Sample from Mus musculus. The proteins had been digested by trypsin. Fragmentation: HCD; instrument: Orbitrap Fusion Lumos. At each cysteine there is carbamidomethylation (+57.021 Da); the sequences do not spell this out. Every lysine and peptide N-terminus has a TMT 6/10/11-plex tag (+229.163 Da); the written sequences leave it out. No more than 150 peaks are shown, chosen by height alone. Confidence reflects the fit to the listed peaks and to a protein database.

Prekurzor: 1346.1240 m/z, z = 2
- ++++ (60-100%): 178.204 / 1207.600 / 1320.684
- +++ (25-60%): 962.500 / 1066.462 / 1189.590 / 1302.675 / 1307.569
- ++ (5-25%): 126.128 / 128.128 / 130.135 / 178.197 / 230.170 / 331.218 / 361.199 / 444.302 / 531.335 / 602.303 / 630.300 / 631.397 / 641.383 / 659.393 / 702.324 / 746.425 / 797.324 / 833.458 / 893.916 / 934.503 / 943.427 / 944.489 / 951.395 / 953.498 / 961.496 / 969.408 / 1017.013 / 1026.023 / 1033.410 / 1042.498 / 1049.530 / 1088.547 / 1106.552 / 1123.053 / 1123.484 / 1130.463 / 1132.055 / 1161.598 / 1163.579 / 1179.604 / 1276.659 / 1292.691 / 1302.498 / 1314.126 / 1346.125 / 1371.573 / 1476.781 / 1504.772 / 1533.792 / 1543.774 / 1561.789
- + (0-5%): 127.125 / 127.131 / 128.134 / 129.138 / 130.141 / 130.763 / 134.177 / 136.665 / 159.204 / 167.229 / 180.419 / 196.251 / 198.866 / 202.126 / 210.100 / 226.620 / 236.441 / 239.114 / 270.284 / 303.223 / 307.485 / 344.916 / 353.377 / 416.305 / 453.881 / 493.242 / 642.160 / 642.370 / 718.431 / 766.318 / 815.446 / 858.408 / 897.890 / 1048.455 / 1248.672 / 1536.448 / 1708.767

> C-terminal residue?
Cysteine [C].

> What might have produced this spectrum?
  TLSQSSESGTLPSGPPGHTM(+15.99)EVSC, 99%

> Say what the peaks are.
1033.410 -> y9, 1130.463 -> y10, 1371.573 -> y13, 331.218 -> b1, 444.302 -> b2, 531.335 -> b3, 659.393 -> b4, 746.425 -> b5, 833.458 -> b6, 962.500 -> b7, 1049.530 -> b8, 1106.552 -> b9, 1207.600 -> b10, 1320.684 -> b11, 1504.772 -> b13, 1561.789 -> b14, 1026.023 -> b19^2+, 969.408 -> y9-CH4SO, 1066.462 -> y10-CH4SO, 1123.484 -> y11-CH4SO, 1307.569 -> y13-CH4SO, 641.383 -> b4-H2O, 642.370 -> b4-NH3, 815.446 -> b6-H2O, 944.489 -> b7-H2O, 1088.547 -> b9-H2O, 1189.590 -> b10-H2O, 1302.675 -> b11-H2O, 1543.774 -> b14-H2O, 1017.013 -> b19-H2O^2+, 303.223 -> a1, 416.305 -> a2, 631.397 -> a4, 718.431 -> a5, 934.503 -> a7, 1179.604 -> a10, 1292.691 -> a11, 1476.781 -> a13, 1533.792 -> a14, 1314.126 -> precursor-CH4SO^2+, 1346.125 -> precursor^2+, 239.114 -> internal-HT, 493.242 -> internal-PSGPPG, 230.170 -> tag ion, 126.128 -> reporter, 127.125 -> reporter, 127.131 -> reporter, 128.128 -> reporter, 128.134 -> reporter, 129.138 -> reporter, 130.135 -> reporter, 130.141 -> reporter

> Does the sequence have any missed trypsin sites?
Missed sites: 0.